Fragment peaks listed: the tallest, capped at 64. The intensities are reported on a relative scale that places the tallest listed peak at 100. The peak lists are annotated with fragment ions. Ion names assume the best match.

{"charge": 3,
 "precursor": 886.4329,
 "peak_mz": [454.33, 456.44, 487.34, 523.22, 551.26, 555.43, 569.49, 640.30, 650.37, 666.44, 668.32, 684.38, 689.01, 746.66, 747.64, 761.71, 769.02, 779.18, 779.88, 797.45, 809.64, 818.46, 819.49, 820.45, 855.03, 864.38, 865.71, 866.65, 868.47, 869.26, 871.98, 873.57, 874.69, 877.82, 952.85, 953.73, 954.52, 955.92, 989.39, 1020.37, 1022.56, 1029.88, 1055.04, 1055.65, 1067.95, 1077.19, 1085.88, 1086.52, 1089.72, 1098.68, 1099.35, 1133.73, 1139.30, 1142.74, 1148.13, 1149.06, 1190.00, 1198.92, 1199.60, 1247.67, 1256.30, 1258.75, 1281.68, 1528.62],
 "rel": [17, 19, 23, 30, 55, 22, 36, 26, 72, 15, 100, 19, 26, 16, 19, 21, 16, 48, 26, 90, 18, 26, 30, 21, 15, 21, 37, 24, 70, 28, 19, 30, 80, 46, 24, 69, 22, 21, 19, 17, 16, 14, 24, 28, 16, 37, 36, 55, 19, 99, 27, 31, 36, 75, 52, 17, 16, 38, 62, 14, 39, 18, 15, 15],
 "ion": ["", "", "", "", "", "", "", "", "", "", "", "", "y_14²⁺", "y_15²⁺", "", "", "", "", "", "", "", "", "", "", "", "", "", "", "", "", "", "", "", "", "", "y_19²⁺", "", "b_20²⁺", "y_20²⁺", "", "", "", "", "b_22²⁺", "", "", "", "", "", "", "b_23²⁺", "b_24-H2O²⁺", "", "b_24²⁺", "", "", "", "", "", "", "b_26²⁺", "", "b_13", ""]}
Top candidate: LHSPASSASTARDSGPSEGNAESSVKK 90%
PTMs: none | Error: +3.0 ppm | Intensity explained: 17% | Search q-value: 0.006

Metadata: Proteins were digested with trypsin. Low-resolution MS/MS; allow 0.5 m/z on fragment masses.